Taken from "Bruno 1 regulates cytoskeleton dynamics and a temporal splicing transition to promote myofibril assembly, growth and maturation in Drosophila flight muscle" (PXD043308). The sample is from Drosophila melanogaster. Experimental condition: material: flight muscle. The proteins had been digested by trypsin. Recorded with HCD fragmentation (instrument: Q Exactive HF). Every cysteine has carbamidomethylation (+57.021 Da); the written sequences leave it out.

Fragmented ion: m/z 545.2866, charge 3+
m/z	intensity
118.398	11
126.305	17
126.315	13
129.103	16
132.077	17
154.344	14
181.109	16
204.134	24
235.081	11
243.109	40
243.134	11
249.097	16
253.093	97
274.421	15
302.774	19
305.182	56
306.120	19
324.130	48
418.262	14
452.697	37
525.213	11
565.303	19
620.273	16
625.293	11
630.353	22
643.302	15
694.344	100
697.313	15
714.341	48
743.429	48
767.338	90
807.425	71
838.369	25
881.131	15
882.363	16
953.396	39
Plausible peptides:
* NQIDTAALIEM[Oxidation]LTGK | 99%
Molecular formula: C69H120N18O25S | Mass error: -0.8 ppm | Backbone bonds with an ion: 9 of 14 | Precursor neutral mass: 1632.838 Da | Order not shown by the fragments: N1-Q2, I3-A6, G14-K15
Annotation: 694.344 y6+, 807.425 y7+, 305.182 y3+, 714.341 b7+, 743.429 y7-CH4SO+, 243.109 b2+, 204.134 y2+, 565.303 y5+, 129.103 y1-H2O+, 697.313 b7-NH3+, 643.302 b6+, 418.262 y4+, 625.293 b6-H2O+